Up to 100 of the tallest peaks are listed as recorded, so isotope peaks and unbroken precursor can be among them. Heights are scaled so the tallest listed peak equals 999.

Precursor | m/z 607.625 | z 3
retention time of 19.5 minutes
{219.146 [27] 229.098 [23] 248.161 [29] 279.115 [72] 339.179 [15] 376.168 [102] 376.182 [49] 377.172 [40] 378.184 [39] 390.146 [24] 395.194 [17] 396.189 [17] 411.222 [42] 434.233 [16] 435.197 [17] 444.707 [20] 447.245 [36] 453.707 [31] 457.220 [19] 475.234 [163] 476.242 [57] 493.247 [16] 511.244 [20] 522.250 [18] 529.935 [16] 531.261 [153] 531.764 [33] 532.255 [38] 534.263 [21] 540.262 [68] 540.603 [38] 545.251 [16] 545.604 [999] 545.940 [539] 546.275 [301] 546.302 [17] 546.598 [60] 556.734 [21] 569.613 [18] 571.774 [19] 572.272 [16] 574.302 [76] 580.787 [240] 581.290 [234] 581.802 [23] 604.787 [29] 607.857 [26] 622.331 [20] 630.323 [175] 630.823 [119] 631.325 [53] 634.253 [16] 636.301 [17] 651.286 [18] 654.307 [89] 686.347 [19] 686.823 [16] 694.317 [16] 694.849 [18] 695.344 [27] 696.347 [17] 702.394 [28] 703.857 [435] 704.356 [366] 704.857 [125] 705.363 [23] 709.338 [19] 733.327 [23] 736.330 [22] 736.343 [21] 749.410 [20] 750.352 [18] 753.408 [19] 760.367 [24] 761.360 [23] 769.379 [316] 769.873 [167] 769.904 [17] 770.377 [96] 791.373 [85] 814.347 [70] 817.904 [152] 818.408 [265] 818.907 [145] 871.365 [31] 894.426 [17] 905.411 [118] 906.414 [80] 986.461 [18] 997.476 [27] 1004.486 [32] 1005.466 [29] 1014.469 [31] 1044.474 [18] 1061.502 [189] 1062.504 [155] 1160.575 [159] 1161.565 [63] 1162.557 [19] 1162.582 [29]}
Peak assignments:
248.161 y2 +TK
411.222 y3 +Y
540.262 y4 +E
654.307 y5 +N
791.373 y6 +H
396.189 y6(2+)
905.411 y7 +N
1004.486 y8 +V
1061.502 y9 +G
531.261 y9(2+)
1160.575 y10 +V
580.787 y10(2+)
630.323 y11(2+) +V
703.857 y12(2+) +F
769.379 y13(2+) +M
817.904 y14(2+) +P
545.604 y14(3+)
760.367 b7
522.250 y4-H2O
636.301 y5-H2O
986.461 y8-H2O
1044.474 y9-NH3
571.774 y10-H2O(2+)
694.849 y12-H2O(2+)
695.344 y12-NH3(2+)
279.115 MF internal
376.168 PMF internal
378.184 MFV internal
475.234 PMFV internal
631.325 PMFVVG internal
377.172 PMF internal isotope
531.764 y9(2+) isotope
545.940 y14(3+) isotope
546.275 y14(3+) 2nd isotope
572.272 y10-H2O(2+) isotope
581.290 y10(2+) isotope
630.823 y11(2+) isotope
704.356 y12(2+) isotope
704.857 y12(2+) 2nd isotope
705.363 y12(2+) 3rd isotope
818.408 y14(2+) isotope
818.907 y14(2+) 2nd isotope
906.414 y7 isotope
1062.504 y9 isotope
Possible sequences:
1) DAPMFVVGVNHNEYTK - 0.99
Chemical formula: C81H121N21O25S | Intensity explained: 79% | Cleavages seen: 13 of 15 | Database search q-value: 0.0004 | Measured neutral mass: 1819.853 Da

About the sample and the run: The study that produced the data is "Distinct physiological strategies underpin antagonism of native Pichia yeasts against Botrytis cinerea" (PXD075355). Organisms in this study: Pichia kudriavzevii and Pichia kluyveri. The sample: material: cells from culture; treatment: mono-culture. Cleavage enzyme: trypsin. The mass spectrometer used for acquisition was timsTOF Pro.